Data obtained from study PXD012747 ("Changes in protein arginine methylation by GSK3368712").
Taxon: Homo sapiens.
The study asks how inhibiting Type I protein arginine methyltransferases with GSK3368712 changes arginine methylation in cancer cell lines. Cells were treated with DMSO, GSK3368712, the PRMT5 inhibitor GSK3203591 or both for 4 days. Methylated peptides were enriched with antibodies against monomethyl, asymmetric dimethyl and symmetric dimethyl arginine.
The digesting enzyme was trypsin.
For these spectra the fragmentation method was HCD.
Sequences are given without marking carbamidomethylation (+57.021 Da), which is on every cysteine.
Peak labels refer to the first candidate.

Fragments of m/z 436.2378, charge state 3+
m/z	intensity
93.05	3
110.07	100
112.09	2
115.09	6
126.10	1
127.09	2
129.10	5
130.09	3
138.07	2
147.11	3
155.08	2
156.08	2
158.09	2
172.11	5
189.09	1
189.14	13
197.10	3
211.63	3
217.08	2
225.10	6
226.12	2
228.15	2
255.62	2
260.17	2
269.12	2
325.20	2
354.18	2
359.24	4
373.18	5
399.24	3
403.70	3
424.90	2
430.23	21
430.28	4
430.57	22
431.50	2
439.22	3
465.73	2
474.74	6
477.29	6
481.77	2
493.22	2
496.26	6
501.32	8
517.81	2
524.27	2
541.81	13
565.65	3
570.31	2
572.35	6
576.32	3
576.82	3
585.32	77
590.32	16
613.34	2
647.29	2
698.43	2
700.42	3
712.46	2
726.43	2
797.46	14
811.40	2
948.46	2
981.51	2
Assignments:
y1 +R[Methyl] 189.14
y2 +A 260.17
y3 +V 359.24
y4 +A 430.28
y5 +A 501.32
y6 +A 572.35
y8 +GA 700.42
y9 +P 797.46
y9^2+ 399.24
y10^2+ +R 477.29
y11^2+ +E 541.81
y12^2+ +S 585.32
b2 +HS 225.10
b4^2+ +ER 255.62
b8^2+ 403.70
b9^2+ +A 439.22
b10 +A 948.46
b10^2+ 474.74
b11^2+ +V 524.27
y1-17 172.11
y12-18^2+ 576.32
y12-17^2+ 576.82
b4-17 493.22
b6-17 647.29
b10-18^2+ 465.73
a2 197.10
prec-18^3+ 430.23
prec-17^3+ 430.57
internal PG-28 127.09
internal PG 155.08
internal SE-28 189.09
internal SE 217.08
internal PGA 226.12
internal SER 373.18
immonium H 110.07
immonium R-17 112.09
Top candidate: HSERPGAAAAVAR[Methyl] (99%)
Molecular formula: C54H91N21O17
Calculated mass: 1305.6902 Da
Intensity explained: 81%
From protein: Cell death regulator Aven (AVEN, Q9NQS1)
Position in protein: 25-37
Taxon: Homo sapiens
Precursor neutral mass: 1305.692 Da